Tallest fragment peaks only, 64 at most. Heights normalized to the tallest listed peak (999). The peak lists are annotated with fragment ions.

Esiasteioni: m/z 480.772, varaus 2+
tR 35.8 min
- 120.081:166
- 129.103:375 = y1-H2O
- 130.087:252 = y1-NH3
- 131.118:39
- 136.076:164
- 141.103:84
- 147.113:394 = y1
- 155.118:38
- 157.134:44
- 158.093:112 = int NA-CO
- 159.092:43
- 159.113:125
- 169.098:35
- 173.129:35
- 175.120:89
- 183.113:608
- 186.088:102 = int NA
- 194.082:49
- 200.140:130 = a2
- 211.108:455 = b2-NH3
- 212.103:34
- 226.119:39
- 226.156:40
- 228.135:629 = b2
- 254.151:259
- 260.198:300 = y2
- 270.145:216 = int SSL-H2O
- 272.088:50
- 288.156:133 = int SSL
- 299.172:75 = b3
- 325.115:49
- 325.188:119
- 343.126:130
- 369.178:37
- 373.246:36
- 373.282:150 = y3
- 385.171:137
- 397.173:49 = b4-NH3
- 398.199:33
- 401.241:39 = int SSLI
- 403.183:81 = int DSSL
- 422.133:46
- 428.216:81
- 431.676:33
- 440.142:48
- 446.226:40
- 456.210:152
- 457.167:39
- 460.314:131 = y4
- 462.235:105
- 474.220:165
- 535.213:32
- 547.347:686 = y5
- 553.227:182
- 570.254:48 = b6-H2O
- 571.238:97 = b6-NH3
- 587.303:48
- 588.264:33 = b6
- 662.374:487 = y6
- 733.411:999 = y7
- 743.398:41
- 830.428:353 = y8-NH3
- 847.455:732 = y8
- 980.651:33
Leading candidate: LNADSSLIK (confidence 99%)
Formula: C41H73N11O15; Measured neutral mass: 959.529 Da

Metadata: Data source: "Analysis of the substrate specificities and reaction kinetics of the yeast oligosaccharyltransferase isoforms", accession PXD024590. Origin (species): Saccharomyces cerevisiae. The digestion used trypsin. Acquisition details: instrument Q Exactive, fragmentation HCD.